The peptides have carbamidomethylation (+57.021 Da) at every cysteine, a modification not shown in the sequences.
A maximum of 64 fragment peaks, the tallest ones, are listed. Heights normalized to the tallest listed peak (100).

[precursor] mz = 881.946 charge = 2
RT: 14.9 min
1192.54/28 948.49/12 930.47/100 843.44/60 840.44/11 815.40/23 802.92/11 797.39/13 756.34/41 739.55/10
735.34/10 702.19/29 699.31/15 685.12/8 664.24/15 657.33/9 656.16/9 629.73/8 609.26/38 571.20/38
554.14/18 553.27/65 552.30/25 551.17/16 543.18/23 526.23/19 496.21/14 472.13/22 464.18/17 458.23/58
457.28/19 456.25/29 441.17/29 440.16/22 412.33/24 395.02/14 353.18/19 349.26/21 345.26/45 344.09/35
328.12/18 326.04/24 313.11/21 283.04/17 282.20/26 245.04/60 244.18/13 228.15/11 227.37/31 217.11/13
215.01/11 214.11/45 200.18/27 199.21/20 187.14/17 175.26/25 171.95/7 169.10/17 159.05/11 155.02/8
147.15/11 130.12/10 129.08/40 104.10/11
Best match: EDVNLMMSSGQILGIR
How sure: 0.99
Modifications: none; Calculated mass: 1761.8753 Da; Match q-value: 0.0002; Observed mass: 1761.877 Da
Labelled peaks: y3 at 345.26 | y4 at 458.23 | y6 at 699.31 | y7 at 756.34 | y8 at 843.44 | y9 at 930.47 | y11 at 1192.54 | b2 at 245.04 | b3 at 344.09 | b5 at 571.20 | b6 at 702.19 | y3-NH3 at 328.12 | b3-H2O at 326.04 | b4-H2O at 440.16 | a2 at 217.11 | a5 at 543.18 | b4-NH3 or y4-NH3 at 441.17 | y5-H2O or b5-H2O at 553.27 | immonium M at 104.10

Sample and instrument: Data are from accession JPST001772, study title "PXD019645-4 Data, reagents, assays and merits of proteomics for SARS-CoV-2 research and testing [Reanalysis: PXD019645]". For digestion, trypsin was used. The data come from Orbitrap Fusion Lumos. Low-resolution MS/MS; allow 0.5 m/z on fragment masses.